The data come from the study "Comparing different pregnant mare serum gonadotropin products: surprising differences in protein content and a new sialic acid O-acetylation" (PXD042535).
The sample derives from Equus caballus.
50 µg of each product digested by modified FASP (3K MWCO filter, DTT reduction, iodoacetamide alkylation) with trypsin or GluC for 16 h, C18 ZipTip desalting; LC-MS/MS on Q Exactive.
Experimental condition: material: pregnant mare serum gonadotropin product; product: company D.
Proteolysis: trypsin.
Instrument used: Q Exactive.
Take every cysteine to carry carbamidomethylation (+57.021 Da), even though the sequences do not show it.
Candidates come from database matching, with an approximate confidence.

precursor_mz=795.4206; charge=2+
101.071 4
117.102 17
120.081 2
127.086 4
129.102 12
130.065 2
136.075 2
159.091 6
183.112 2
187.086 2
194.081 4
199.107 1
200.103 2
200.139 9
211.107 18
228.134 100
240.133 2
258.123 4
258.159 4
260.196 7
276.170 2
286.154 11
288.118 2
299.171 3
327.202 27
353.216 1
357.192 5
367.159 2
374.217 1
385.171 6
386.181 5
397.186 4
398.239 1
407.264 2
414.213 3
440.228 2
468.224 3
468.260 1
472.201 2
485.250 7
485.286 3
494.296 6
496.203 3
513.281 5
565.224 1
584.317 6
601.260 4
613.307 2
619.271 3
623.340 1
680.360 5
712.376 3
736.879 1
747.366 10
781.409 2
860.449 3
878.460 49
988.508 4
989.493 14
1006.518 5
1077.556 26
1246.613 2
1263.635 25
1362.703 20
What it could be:
  VQVWAQPTGESFKL, probability 99%
Precursor mass error: +1.1 ppm
Explained intensity: 83%
Cleavages seen: 11 of 13
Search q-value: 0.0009
Neutral mass: 1588.827 Da
Termini: one end was not made by the enzyme
Order not shown by the fragments: V1-Q2, K13-L14
Ions assigned:
- 260.196: y2
- 407.264: y3
- 494.296: y4
- 623.340: y5
- 680.360: y6
- 781.409: y7
- 878.460: y8
- 1006.518: y9
- 1077.556: y10
- 1263.635: y11
- 1362.703: y12
- 228.134: b2
- 327.202: b3
- 513.281: b4
- 584.317: b5
- 712.376: b6
- 860.449: y8-H2O
- 988.508: y9-H2O
- 989.493: y9-NH3
- 1246.613: y11-NH3
- 736.879: y13-H2O++
- 211.107: b2-NH3
- 200.139: a2
- 485.286: a4
- 199.107: int PT
- 200.103: int AQ
- 258.123: int WA
- 258.159: int VW-CO
- 276.170: int FK
- 286.154: int VW
- 288.118: int TGE
- 357.192: int VWA
- 385.171: int PTGE
- 386.181: int WAQ
- 414.213: int QVW
- 472.201: int PTGES
- 485.250: int QVWA
- 619.271: int PTGESF
- 101.071: imm(Q)
- 120.081: imm(F)
- 159.091: imm(W)